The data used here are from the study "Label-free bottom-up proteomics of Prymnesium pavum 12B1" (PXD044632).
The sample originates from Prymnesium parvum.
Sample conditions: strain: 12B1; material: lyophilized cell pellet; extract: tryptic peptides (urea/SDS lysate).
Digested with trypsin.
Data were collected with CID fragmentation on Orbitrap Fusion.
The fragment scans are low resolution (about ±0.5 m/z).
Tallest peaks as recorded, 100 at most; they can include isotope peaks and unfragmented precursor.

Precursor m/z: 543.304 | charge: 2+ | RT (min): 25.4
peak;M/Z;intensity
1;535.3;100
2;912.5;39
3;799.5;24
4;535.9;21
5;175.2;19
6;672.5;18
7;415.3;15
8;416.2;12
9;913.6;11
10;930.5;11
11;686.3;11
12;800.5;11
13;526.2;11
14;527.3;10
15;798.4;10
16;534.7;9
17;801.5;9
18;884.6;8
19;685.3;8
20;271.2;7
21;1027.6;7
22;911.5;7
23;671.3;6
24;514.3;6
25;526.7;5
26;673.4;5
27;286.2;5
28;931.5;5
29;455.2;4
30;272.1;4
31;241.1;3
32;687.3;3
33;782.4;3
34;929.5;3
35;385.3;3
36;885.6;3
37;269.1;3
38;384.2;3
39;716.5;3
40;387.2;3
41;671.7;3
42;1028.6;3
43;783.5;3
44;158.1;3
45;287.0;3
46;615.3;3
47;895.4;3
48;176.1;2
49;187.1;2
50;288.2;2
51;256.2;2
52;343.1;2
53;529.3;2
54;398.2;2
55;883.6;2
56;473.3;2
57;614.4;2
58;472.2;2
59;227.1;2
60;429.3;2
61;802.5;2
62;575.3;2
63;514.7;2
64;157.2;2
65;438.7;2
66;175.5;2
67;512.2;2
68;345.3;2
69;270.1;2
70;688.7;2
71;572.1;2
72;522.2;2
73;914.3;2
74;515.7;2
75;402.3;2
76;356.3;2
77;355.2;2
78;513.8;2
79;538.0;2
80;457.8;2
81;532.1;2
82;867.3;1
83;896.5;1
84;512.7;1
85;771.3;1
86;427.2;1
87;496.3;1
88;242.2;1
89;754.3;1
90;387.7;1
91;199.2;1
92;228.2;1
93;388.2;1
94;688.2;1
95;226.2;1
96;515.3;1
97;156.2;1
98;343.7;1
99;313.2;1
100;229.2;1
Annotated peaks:
y1+ +R	175.2
y7+	800.5
y8+ +E	929.5
b2+ +RE	286.2
b3+ +E	415.3
b5+ +QA	614.4
b6+ +A	685.3
b7+ +L	798.4
y1-NH3+	158.1
y2-NH3+	271.2
y3-NH3+	384.2
y7-H2O+	782.4
y8-NH3+	912.5
b2-NH3+	269.1
b3-NH3+	398.2
b4-NH3+	526.2
a3+	387.2
y8-NH3+ 13C	913.6
Best match: REEQAALLR
Chance of being right: 99%
Mods: none | Bonds covered: 7 of 8 | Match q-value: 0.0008 | From protein: Enoyl reductase (ER) domain-containing protein (AB1Y20_017177, A0AB34ICU7) | Residues: 186-194 | Measured neutral mass: 1084.593 Da | Order not fixed by the main ion series: Q4-A5